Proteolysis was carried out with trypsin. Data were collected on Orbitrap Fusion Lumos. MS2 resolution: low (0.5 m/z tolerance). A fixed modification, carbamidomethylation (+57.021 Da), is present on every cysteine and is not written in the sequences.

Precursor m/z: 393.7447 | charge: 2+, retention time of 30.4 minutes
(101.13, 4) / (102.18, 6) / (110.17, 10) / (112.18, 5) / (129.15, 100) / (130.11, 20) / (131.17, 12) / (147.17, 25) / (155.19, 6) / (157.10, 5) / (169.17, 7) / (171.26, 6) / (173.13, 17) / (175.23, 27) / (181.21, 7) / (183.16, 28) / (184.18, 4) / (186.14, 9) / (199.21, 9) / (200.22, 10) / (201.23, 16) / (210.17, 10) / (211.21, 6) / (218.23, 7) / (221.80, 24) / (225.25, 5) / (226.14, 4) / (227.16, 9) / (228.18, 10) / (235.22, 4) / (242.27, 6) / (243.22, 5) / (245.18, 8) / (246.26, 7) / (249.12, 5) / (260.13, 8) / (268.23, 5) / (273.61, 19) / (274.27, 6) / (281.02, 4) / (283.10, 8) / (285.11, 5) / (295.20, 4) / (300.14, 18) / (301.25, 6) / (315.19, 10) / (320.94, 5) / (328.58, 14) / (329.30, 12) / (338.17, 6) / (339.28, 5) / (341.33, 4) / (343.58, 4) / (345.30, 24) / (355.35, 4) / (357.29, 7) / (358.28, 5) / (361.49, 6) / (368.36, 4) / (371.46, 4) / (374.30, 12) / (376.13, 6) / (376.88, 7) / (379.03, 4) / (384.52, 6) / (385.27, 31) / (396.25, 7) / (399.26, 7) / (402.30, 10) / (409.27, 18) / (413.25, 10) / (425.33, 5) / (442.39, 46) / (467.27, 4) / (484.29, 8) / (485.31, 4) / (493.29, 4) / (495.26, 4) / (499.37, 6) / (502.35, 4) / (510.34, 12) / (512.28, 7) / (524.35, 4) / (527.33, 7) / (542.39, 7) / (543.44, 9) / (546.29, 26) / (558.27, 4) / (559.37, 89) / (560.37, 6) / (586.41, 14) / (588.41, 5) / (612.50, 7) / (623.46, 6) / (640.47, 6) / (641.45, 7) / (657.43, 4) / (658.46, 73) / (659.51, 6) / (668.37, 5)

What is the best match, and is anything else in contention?
1. KVGQNLK, 0.99

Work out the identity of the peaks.
101.13 is a1 | 129.15 is y1-H2O | 147.17 is y1 | 200.22 is a2 | 210.17 is b2-H2O | 228.18 is b2 | 242.27 is y2-H2O | 260.13 is y2 | 268.23 is b3-NH3 | 357.29 is y3-NH3 | 374.30 is y3 | 396.25 is b4-NH3 | 413.25 is b4 | 502.35 is y4 | 510.34 is b5-NH3 | 527.33 is b5 | 559.37 is y5 | 560.37 is y5 M+1 | 641.45 is y6-NH3 | 658.46 is y6 | 659.51 is y6 M+1

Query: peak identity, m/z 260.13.
m/z 260.13 = y2; the last 2 residues (LK), charge 1+.